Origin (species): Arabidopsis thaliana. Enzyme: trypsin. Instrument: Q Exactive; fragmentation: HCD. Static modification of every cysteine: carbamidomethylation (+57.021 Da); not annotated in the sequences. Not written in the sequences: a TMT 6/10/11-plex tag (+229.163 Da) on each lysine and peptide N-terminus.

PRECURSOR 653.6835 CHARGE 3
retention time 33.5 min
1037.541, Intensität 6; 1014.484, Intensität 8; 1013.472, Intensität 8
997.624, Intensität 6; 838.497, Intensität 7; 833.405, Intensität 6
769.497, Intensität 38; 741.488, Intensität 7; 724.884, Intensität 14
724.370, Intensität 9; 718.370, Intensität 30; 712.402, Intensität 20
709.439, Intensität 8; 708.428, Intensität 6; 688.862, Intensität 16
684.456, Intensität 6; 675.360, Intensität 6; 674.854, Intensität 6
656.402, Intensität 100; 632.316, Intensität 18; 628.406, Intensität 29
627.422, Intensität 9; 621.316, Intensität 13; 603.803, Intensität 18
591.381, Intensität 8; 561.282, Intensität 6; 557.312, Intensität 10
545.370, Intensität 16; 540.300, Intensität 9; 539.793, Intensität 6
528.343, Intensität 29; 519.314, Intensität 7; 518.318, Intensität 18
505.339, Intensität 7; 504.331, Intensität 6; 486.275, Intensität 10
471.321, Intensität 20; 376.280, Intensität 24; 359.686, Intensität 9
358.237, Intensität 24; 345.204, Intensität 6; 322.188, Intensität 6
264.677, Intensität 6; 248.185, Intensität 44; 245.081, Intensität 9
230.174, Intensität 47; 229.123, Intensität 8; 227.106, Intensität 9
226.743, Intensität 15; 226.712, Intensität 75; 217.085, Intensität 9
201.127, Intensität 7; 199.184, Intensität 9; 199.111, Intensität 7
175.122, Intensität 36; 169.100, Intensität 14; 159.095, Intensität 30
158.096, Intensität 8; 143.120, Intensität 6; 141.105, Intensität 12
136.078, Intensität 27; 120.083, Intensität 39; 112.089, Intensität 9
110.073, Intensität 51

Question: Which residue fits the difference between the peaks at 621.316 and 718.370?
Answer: With a residue mass of 97.053, proline (P) matches the gap of 97.054.

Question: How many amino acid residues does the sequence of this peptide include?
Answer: 15 amino acid residues.

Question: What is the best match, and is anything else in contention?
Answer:
1. QLGQLLDEDPALM[Oxidation]DR (confidence 99%)

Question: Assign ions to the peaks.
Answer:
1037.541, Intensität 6 ?; 1014.484, Intensität 8 y9-64 13C; 1013.472, Intensität 8 y9-64
997.624, Intensität 6 b7; 838.497, Intensität 7 ?; 833.405, Intensität 6 y7
769.497, Intensität 38 b5; 741.488, Intensität 7 a5; 724.884, Intensität 14 ?
724.370, Intensität 9 ?; 718.370, Intensität 30 y6; 712.402, Intensität 20 ?
709.439, Intensität 8 ?; 708.428, Intensität 6 ?; 688.862, Intensität 16 ?
684.456, Intensität 6 ?; 675.360, Intensität 6 ?; 674.854, Intensität 6 ?
656.402, Intensität 100 b4; 632.316, Intensität 18 ?; 628.406, Intensität 29 a4
627.422, Intensität 9 ?; 621.316, Intensität 13 y5; 603.803, Intensität 18 ?
591.381, Intensität 8 ?; 561.282, Intensität 6 ?; 557.312, Intensität 10 y5-64
545.370, Intensität 16 ?; 540.300, Intensität 9 ?; 539.793, Intensität 6 ?
528.343, Intensität 29 b3; 519.314, Intensität 7 ?; 518.318, Intensität 18 ?
505.339, Intensität 7 ?; 504.331, Intensität 6 ?; 486.275, Intensität 10 y4-64
471.321, Intensität 20 b2; 376.280, Intensität 24 ?; 359.686, Intensität 9 y6^2
358.237, Intensität 24 b1; 345.204, Intensität 6 ?; 322.188, Intensität 6 ?
264.677, Intensität 6 ?; 248.185, Intensität 44 ?; 245.081, Intensität 9 ?
230.174, Intensität 47 cleaved tag; 229.123, Intensität 8 ?; 227.106, Intensität 9 ?
226.743, Intensität 15 ?; 226.712, Intensität 75 ?; 217.085, Intensität 9 ?
201.127, Intensität 7 ?; 199.184, Intensität 9 ?; 199.111, Intensität 7 ?
175.122, Intensität 36 y1; 169.100, Intensität 14 ?; 159.095, Intensität 30 ?
158.096, Intensität 8 y1-17; 143.120, Intensität 6 ?; 141.105, Intensität 12 ?
136.078, Intensität 27 ?; 120.083, Intensität 39 ?; 112.089, Intensität 9 imm R-17
110.073, Intensität 51 ?

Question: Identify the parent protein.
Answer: Phragmoplastin DRP1E (DRP1E, Q9FNX5), residues 585 to 599; it is shared, with other genes numbering 2.

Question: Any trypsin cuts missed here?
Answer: Zero.